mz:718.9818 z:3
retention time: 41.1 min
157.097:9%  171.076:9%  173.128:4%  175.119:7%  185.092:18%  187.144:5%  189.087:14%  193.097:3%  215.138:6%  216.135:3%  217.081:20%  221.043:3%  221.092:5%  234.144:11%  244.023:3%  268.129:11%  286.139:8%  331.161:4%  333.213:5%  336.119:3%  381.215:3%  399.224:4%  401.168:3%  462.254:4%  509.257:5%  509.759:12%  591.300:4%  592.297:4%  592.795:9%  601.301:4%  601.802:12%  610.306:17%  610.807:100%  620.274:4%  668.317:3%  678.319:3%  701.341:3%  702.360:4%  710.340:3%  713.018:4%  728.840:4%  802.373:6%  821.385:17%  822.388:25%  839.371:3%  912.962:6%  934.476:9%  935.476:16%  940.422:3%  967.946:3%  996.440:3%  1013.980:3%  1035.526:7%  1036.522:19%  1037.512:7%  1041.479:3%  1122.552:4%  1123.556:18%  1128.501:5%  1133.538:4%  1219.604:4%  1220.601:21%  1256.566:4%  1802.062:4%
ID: YGDSEFTVQSTTGHCVHMR
Confidence: good, 90%
Mods: none | Elemental formula: C90H135N27O31S2 | Calculated mass: 2153.9259 Da | Precursor error: -1.1 ppm | Share of listed intensity explained: 10% | Protein match: Heterogeneous nuclear ribonucleoprotein F (HNRNPF, P52597) | Residues: 276-294 | Organism: Homo sapiens | Order not shown by the fragments: S4-E5, G13-M18
Marked peaks:
ion	m/z
y1	175.119
y14^2	802.373
b2	221.092
y10	1128.501
y13^2	728.840
y11	1256.566
y11-NH3^2	620.274
y9	1041.479
y7	839.371
b3	336.119
y12^2	678.319
y18^2	996.440
y8	940.422
a2	193.097
Likely interfering peptide: TDPSTLTEEEVSK/2 at m/z 718.34, with b2 217.081, y2 234.144, y3 333.213, b4 401.168, y4 462.254, y5 591.300, y7 821.385, y8 934.476, y9 1035.526, y10 1122.552, y11 1219.604

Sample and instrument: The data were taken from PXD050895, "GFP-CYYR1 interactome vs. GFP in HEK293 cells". The material is from Homo sapiens. GFP-Trap pull-down from transfected HEK293 lysates, on-bead trypsin/LysC digestion, C18 StageTip desalting; nanoLC (50 cm C18, 91 min gradient) on Q Exactive HF-X, data-dependent top-20 HCD, label-free quantification. Conditions of this sample: strain: HEK293; material: cell lysate; extract: GFP-Trap affinity pull-down. The peptides result from digestion with trypsin. Instrument used: Q Exactive HF-X. Fragmentation used: HCD.